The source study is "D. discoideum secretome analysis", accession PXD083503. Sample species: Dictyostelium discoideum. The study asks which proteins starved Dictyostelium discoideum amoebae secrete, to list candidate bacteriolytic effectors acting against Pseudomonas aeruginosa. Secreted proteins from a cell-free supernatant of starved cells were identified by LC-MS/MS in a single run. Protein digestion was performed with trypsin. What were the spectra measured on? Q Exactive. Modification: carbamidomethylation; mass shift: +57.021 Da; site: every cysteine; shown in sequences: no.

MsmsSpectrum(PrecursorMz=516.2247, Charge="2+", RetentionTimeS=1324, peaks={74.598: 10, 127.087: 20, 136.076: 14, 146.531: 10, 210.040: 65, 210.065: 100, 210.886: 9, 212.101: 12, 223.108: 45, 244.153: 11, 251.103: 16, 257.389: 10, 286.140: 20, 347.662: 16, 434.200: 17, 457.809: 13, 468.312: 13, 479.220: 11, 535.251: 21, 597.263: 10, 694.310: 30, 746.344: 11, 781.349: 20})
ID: SYSPYGSDR [0.99]
PTMs: none
Molecular formula: C44H62N12O17
Monoisotopic mass: 1030.4356 Da
Mass error: -0.7 ppm
Matched intensity: 33%
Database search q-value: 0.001
From protein: peptidylprolyl isomerase (DDB_G0274329, Q86IX8)
Species: Dictyostelium discoideum
Order not fixed by the main ion series: S1-Y2, G6-R9
Ion assignments: {"immonium Y": 136.076, "a2": 223.108, "b2": 251.103, "y6^2": 347.662, "y4": 434.200, "y5": 597.263, "y6": 694.310, "y7": 781.349}